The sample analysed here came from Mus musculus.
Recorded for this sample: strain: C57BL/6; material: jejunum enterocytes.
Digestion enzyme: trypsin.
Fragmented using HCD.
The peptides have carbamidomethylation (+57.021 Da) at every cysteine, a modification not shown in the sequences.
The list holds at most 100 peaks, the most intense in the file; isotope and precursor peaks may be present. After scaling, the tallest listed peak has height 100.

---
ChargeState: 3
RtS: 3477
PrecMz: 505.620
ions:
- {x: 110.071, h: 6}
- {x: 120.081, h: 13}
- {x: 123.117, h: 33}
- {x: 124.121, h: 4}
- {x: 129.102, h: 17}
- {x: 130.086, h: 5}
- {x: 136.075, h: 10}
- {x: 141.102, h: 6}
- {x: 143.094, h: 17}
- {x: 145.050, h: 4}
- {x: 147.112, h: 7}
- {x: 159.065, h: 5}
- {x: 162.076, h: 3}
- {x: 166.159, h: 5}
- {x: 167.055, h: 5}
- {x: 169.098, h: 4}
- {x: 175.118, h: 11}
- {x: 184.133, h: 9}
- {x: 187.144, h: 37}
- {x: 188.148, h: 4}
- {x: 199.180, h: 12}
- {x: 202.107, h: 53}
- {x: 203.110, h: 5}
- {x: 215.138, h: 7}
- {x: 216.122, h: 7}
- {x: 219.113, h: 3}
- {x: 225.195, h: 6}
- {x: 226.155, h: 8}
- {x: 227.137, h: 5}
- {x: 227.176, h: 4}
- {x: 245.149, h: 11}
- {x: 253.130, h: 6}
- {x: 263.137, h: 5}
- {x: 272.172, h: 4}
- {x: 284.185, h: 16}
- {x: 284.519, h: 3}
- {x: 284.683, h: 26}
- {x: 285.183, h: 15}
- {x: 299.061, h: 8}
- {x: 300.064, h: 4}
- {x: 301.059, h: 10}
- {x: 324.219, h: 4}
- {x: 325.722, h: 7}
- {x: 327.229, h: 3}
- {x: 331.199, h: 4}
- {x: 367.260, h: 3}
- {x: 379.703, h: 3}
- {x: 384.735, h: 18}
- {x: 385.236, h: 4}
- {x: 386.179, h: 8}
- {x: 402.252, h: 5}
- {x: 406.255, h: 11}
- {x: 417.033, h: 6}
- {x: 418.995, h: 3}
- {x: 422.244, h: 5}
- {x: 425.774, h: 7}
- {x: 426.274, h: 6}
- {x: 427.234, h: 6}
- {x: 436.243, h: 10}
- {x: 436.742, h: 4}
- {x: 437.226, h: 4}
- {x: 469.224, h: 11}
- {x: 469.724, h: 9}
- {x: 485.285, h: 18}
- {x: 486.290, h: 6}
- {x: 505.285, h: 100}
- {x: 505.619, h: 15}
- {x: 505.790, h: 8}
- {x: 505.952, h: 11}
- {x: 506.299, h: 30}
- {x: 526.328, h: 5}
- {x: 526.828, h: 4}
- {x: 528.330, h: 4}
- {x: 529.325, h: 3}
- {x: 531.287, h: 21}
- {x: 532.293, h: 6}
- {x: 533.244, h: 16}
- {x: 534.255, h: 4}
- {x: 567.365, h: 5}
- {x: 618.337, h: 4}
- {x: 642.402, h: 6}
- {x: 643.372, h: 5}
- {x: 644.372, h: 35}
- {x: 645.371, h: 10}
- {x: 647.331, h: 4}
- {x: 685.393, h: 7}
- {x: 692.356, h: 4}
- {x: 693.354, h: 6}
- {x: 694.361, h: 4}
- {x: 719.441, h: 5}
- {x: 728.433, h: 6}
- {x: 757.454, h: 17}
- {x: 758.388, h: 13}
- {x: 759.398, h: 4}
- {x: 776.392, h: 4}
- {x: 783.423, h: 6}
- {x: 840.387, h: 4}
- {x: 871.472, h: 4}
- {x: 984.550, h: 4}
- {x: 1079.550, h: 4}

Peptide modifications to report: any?
Nope.

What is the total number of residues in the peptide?
12 residues long.

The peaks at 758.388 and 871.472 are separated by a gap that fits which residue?
A residue mass of 113.084, that of leucine or isoleucine (L/I), matches the observed gap of 113.084.

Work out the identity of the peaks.
| m/z | ion |
|---|---|
| 644.372 | y5 |
| 531.287 | y4 |
| 757.454 | y6 |
| 533.244 | b4 |
| 505.619 | parent^3 |
| 120.081 | Imm-F |
| 758.388 | b6 |
| 175.118 | y1 |
| 505.952 | parent^3 isotope |
| 645.371 | y5 isotope |
| 436.243 | b7^2 |
| 386.179 | b3 |
| 532.293 | y4 isotope |
| 427.234 | b7-H2O^2 |
| 402.252 | y3 |
| 984.550 | b8 |
| 871.472 | b7 |
| 436.742 | b7^2 isotope |
| 759.398 | b6 isotope |
| 529.325 | internal RFPK |
| 379.703 | b6^2 |

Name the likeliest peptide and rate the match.
DNRFPKILENLR
How sure: 99%

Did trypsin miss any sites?
The chain stayed uncut after R3 and K6, which makes 2.

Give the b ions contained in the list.
b3, b4, b6, b7 and b8.

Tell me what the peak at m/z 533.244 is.
The ion b4 gives the peak at m/z 533.244; it corresponds to the first 4 residues (DNRF), charge 1+.

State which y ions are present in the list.
y1, y3, y4, y5 and y6.